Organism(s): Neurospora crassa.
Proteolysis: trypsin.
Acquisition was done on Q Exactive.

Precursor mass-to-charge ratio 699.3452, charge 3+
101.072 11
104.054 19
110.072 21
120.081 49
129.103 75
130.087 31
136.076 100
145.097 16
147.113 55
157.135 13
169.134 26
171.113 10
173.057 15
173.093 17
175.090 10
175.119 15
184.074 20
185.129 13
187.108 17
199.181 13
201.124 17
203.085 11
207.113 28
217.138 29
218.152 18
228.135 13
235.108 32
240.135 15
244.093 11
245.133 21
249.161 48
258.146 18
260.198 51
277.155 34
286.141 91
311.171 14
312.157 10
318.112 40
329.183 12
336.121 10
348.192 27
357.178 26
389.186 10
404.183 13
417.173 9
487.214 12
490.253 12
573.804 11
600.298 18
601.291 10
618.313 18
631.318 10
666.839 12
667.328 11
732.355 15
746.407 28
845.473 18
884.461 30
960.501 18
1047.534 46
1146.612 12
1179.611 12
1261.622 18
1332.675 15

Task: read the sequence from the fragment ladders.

The precursor m/z of 699.3452 at charge 3+ translates to a neutral mass of 2095.014 Da.

For the y series, read from the C-terminus and start from water plus a proton (19.018):
y1 147.113: +128.095 = K
y2 260.198: +113.085 = L/I
y4 490.253: +230.055 = possibly D + D
y5 618.313: +128.060 = Q
y6 746.407: +128.094 = K
y7 845.473: +99.066 = V
y8 960.501: +115.028 = D
y9 1047.534: +87.033 = S
y10 1146.612: +99.078 = V
y11 1261.622: +115.010 = D
y12 1332.675: +71.053 = A
From the final y ion to the full peptide (MH+): 763.35 = an unresolved gap

b series, read from the N-terminus, starting from a proton (1.007):
b2 173.057: +172.050 = a gap, perhaps D + G
b3 286.141: +113.084 = L/I
b4 357.178: +71.037 = A

Given the precursor mass, the b ion at 357.178 and the y ion at 1332.675 break bonds that are 407.18 apart: an unresolved gap

These singly charged ions give only part of the sequence: [172.050]LA[407.18]ADVSDVKQ[230.055]LK. I and L are not distinguished.

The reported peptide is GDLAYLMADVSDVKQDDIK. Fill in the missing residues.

The gap of 172.050 is GD, calculated 172.048.
The gap of 407.18 is YLM, calculated 407.188.
The gap of 230.055 is DD, calculated 230.054.
The peptide's calculated mass is 2095.014 Da.

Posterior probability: 0.99
Assigned peaks: 101.072 imm Q; 104.054 imm M; 129.103 y1-H2O; 130.087 y1-NH3; 136.076 imm Y; 147.113 y1; 157.135 LA-CO internal; 173.057 b2; 175.090 MA-CO internal; 185.129 LA internal; 187.108 VS internal; 203.085 MA internal; 207.113 AY-CO internal; 217.138 LM-CO internal; 235.108 AY internal; 244.093 QD internal; 245.133 LM internal; 249.161 YL-CO internal; 258.146 a3; 260.198 y2; 277.155 YL internal; 286.141 b3; 318.112 MAD internal; 329.183 a4; 348.192 LAY internal; 357.178 b4; 487.214 KQDD internal; 490.253 y4; 573.804 y10++; 600.298 y5-H2O; 601.291 y5-NH3; 618.313 y5; 631.318 y11++; 666.839 y12++; 732.355 y13++; 746.407 y6; 845.473 y7; 960.501 y8; 1047.534 y9; 1146.612 y10; 1261.622 y11; 1332.675 y12